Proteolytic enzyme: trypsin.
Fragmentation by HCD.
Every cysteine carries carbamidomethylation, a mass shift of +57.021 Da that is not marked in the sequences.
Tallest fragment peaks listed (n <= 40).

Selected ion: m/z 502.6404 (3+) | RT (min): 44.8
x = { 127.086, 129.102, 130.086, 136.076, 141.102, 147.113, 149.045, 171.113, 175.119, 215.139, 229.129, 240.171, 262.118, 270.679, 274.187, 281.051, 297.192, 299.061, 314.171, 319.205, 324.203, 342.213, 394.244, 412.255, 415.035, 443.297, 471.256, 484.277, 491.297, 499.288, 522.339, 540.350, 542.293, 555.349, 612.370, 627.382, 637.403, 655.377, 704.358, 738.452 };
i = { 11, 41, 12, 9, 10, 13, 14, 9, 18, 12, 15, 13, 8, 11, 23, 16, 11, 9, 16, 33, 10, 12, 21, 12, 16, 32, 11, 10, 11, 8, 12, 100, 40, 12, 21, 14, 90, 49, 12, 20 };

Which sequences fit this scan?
{"[Carbamyl]-GKLEAIITPPPAKK": "99%"}

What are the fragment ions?
  129.10 y1-H2O
  130.09 y1-NH3
  147.11 y1
  215.14 IT internal
  229.13 b2
  270.68 y5 2+
  297.19 PAK internal
  314.17 LEA internal
  319.21 y6 2+
  324.20 b3-H2O
  342.21 b3
  394.24 PPAK internal
  443.30 y4
  471.26 b4
  491.30 PPPAK internal
  540.35 y5
  542.29 b5
  627.38 a6
  637.40 y6
  655.38 b6
  738.45 y7